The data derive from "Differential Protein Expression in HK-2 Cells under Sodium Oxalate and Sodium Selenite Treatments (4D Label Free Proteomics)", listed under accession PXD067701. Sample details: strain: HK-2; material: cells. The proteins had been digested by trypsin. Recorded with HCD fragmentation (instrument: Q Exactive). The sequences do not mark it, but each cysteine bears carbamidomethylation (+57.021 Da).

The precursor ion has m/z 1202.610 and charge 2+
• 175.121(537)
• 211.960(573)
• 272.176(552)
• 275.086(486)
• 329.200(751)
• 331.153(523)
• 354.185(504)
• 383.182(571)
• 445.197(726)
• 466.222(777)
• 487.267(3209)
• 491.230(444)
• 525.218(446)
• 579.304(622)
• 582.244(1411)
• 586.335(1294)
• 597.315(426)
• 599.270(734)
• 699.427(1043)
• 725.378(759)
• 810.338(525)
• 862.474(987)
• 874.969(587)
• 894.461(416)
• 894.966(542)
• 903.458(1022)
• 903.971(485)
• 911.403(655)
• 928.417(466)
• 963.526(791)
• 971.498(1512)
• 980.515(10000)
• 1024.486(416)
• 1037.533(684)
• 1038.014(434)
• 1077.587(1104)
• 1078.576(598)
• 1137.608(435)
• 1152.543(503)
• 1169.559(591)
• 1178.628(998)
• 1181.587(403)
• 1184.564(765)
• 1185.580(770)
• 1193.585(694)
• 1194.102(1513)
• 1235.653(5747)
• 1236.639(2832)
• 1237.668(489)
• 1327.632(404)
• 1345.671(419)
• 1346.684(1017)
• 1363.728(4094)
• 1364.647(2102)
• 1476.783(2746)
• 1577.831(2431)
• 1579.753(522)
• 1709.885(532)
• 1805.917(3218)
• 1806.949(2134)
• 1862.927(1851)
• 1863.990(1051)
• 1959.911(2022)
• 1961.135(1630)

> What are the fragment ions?
y1 = 175.121 | y2 = 272.176 | internal CN = 275.086 | y3 = 329.200 | b3 = 331.153 | internal PGPM = 383.182 | b4 = 445.197 | y5 = 487.267 | b5-NH3 = 525.218 | b6-NH3 = 582.244 | y6 = 586.335 | internal PGPMTL = 597.315 | b6 = 599.270 | y7 = 699.427 | b8-NH3 = 810.338 | y8 = 862.474 | y17-H2O^2 = 894.461 | y17-NH3^2 = 894.966 | y17^2 = 903.458 | b9 = 928.417 | y9 = 963.526 | y19-H2O^2 = 971.498 | y19^2 = 980.515 | b10-NH3 = 1024.486 | y20^2 = 1037.533 | y10 = 1077.587 | b11-NH3 = 1152.543 | b11 = 1169.559 | y11 = 1178.628 | parent-H2O^2 = 1193.585 | parent-NH3^2 = 1194.102 | y12 = 1235.653 | b13 = 1327.632 | y13-H2O = 1345.671 | y13-NH3 = 1346.684 | y13 = 1363.728 | y14 = 1476.783 | y15 = 1577.831 | y17 = 1805.917 | y18 = 1862.927

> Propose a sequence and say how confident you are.
LGCNPGPMTLQGTNTYLVGTGPR
Probability correct: 99%

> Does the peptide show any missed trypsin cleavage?
Count: 0.

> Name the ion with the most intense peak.
Identity of m/z 980.515: y19^2 - the last 19 residues (PGPMTLQGTNTYLVGTGPR), charge 2+.

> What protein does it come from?
Endoribonuclease LACTB2 (LACTB2, Q53H82), residues 19 to 41.

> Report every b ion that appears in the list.
b3, b4, b6, b9, b11 and b13.